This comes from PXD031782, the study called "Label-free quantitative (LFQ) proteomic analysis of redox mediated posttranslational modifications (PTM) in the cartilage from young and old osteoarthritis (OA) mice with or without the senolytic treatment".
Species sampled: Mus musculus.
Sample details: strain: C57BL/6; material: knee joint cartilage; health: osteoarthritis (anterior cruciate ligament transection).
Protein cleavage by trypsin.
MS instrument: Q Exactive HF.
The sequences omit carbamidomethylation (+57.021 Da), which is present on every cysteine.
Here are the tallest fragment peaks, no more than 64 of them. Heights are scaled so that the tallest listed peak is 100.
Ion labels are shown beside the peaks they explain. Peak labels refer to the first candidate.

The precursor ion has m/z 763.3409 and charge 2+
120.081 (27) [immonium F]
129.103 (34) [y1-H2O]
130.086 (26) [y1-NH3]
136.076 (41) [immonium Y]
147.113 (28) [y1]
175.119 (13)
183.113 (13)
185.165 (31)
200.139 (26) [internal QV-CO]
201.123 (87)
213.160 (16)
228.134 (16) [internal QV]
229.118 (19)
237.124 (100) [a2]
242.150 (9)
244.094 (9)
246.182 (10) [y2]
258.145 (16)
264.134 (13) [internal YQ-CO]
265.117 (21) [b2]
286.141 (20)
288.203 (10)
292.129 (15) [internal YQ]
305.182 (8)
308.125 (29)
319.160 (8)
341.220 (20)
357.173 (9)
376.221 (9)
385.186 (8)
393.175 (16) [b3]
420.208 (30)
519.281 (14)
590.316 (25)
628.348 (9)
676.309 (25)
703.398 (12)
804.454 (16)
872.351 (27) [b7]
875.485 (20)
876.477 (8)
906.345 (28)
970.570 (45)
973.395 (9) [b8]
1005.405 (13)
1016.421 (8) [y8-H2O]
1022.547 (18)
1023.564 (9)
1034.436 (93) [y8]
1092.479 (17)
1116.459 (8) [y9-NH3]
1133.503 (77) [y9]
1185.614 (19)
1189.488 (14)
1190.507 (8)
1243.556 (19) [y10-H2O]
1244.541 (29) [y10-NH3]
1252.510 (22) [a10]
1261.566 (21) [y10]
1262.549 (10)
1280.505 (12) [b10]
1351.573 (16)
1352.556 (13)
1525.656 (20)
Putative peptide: TYQVGWDTFCVK with a sodium ion in place of a proton (+21.982 Da); the site is not settled
Probability: 90%
Protein match: Collagen alpha-1(XII) chain (Col12a1, Q60847)
Position in protein: 2214-2225
Protein's organism: Mus musculus
Measured neutral mass: 1524.667 Da